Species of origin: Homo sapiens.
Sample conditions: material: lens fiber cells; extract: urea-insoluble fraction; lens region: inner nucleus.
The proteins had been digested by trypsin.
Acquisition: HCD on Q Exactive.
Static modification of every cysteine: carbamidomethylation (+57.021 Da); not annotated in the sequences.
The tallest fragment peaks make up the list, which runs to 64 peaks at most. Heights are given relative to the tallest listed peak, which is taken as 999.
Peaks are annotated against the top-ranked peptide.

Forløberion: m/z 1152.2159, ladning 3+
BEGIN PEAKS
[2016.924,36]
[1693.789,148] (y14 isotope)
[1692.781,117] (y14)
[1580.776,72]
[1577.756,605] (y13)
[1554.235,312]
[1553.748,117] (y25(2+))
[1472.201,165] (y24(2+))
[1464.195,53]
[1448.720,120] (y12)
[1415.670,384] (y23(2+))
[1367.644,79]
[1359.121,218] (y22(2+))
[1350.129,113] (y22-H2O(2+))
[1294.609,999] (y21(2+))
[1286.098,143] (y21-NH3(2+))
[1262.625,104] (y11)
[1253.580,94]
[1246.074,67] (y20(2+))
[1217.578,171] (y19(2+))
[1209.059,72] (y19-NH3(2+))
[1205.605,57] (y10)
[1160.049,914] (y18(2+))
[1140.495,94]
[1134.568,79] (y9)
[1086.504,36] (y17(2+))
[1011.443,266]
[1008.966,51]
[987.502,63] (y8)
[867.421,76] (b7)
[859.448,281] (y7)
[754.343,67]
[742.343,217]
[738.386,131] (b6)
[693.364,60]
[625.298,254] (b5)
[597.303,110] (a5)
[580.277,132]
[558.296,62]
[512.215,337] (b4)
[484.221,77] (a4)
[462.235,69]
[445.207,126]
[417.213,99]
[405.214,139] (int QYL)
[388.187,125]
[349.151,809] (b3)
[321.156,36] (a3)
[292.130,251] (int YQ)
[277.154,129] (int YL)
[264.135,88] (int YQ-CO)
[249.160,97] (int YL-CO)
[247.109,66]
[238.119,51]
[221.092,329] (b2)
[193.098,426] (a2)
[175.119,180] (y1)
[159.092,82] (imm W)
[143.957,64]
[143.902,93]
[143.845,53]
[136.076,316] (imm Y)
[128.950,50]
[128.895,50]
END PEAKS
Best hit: GYQYLLEPGDFRHWN[+0.9840]EWGAFQPQMQSLR
Conf.: confident
Alternatives: n/a
Molecular formula: C159H220N42O44S
Bond coverage: 19 of 27
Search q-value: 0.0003
Organism: Homo sapiens
Measured neutral mass: 3453.626 Da